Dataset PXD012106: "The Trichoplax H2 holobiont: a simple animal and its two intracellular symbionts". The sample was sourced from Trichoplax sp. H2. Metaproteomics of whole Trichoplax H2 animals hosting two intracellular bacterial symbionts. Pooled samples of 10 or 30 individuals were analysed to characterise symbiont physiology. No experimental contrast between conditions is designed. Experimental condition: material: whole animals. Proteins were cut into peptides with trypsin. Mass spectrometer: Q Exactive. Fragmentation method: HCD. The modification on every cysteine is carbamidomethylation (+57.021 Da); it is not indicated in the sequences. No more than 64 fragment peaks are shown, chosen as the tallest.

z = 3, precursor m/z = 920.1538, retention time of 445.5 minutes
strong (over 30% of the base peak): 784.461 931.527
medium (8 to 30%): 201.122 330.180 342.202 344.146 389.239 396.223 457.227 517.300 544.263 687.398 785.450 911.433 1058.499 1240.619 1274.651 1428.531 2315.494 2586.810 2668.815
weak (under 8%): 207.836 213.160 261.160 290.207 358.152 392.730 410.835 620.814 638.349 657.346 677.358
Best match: LVDEDEPLFLSLIDDLFPGIQLEK
Reliability: very likely
Alternative assignments: nothing close
Formula: C128H200N26O41 | Theoretical neutral mass: 2757.4364 Da | Cleavages seen: 10 of 23 | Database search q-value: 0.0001 | Protein: AAA+ ATPase domain-containing protein (TRIADDRAFT_56504, B3RYB9) | Residues whose order the peaks leave open: L1-V2, D3-E4, D5-L8, L10-I13, D14-L16, G19-I20, L22-K24
Fragment ions: 201.122 int(LS), 213.160 b2, 261.160 int(LF), 342.202 int(LID), 344.146 int(VDE), 389.239 y3, 392.730 y7^2, 396.223 int(PGIQ), 457.227 b4, 517.300 y4, 638.349 int(PGIQLE), 687.398 y6, 784.461 y7, 911.433 b8, 931.527 y8, 1058.499 b9, 1240.619 b11-H2O, 1274.651 y11